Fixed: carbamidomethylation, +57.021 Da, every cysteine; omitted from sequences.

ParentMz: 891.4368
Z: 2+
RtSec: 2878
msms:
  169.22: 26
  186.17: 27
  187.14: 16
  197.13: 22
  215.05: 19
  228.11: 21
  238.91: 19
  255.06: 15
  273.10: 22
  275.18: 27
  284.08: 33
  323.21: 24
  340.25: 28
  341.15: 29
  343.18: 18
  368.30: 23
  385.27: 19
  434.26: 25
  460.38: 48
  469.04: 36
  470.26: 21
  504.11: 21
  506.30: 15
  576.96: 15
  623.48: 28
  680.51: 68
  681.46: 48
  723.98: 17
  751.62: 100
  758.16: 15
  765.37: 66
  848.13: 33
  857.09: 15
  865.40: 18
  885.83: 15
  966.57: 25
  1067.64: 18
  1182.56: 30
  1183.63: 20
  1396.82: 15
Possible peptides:
#1 GAGSLTLDTTNAGYGQAGK (confidence 0.99)
Elemental formula: C74H120N22O29; Monoisotopic mass: 1780.8592 Da; Intensity explained: 46%; Backbone bonds with an ion: 12 of 18; Protein match: beta-fructofuranosidase (FOXG_17514, A0A0J9WW13); Protein positions: 328-346; Species: Fusarium oxysporum; Neutral mass: 1780.859 Da; Order not fixed by the main ion series: G1-G3, T6-L7, G15-Q16, A17-K19
Fragment ions:
186.17  b3
255.06  b4-H2O
273.10  b4
275.18  y3
368.30  b5-H2O
385.27  y4-H2O
460.38  y5
623.48  y6
680.51  y7
751.62  y8
865.40  y9
966.57  y10
1067.64  y11
1182.56  y12
1183.63  y12 iso1
1396.82  y14

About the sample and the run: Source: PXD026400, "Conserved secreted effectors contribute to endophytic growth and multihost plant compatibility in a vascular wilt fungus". Taxonomy: Fusarium oxysporum f. sp. lycopersici 4287. The protease here was trypsin. Data were collected on LTQ Orbitrap Elite. The fragment scans are low resolution (about ±0.5 m/z).